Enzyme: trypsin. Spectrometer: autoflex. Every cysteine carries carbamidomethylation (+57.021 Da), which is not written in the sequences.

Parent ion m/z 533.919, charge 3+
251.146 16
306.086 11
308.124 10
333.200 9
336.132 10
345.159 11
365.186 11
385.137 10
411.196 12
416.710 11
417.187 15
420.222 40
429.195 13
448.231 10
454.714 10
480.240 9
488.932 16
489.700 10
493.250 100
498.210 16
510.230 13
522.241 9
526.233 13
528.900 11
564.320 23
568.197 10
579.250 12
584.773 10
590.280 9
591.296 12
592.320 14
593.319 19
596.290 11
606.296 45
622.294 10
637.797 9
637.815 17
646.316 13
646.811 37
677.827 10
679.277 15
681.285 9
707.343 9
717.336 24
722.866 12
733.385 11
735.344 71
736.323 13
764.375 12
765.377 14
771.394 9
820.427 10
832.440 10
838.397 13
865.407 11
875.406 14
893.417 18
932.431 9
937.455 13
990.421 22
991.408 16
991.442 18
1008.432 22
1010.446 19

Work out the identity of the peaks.
420.222 y3 +SWK | 606.296 y4 +W | 735.344 y5 +E | 893.417 y7 +GT | 1008.432 y8 +N(deam) | 251.146 b2 +LH | 365.186 b3 +N | 493.250 b4 +Q | 592.320 b5 +V | 707.343 b6 +N(deam) | 764.375 b7 +G | 865.407 b8 +T | 717.336 y5-18 | 875.406 y7-18 | 990.421 y8-18 | 991.408 y8-17 | 564.320 a5

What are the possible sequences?
  LHNQVN(deam)GTEWSWK [0.99]

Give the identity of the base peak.
The identity of the m/z 493.250 peak is b4: the first 4 residues (LHNQ), charge 1+.